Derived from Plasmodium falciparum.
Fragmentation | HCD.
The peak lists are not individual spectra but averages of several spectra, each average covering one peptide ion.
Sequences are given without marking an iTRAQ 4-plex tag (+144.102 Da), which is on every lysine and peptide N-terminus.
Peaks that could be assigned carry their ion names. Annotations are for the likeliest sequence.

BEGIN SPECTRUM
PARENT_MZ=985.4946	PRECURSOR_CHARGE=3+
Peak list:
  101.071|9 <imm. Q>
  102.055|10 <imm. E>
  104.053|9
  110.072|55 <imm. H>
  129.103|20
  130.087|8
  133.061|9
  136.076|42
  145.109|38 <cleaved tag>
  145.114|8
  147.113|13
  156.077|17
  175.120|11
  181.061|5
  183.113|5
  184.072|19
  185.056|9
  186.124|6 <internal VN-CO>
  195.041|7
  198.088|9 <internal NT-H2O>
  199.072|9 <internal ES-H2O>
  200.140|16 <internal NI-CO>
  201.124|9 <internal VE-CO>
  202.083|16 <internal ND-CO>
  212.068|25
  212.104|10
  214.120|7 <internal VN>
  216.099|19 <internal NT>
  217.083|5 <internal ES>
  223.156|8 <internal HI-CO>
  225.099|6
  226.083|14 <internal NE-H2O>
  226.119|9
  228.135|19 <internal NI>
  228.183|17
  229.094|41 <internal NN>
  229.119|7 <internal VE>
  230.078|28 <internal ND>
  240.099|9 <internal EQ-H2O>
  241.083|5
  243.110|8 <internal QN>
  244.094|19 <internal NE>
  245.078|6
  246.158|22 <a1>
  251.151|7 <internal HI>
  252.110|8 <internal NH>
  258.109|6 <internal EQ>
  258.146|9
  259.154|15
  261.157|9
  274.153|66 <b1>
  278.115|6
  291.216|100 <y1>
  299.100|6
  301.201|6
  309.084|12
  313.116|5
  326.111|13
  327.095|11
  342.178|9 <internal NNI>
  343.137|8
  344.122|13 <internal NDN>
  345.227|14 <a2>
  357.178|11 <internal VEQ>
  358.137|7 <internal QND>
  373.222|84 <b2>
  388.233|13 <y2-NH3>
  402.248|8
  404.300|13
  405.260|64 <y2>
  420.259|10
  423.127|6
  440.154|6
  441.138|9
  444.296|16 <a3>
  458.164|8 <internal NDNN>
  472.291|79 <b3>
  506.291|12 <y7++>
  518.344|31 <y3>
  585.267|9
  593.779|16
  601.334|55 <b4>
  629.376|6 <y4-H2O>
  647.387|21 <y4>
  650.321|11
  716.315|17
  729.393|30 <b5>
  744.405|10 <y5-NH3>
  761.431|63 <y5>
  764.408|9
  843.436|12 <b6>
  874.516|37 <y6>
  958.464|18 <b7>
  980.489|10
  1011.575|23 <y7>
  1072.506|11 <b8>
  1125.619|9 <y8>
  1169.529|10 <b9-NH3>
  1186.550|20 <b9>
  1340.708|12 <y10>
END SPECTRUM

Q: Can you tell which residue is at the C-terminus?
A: Lysine [K].

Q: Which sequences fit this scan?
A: EVVEQNDNNIESVNTNHINEINK [99%]

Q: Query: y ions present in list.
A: y1, y2, y3, y4, y5, y6, y7, y8 and y10.

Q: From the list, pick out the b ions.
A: b1, b2, b3, b4, b5, b6, b7, b8 and b9.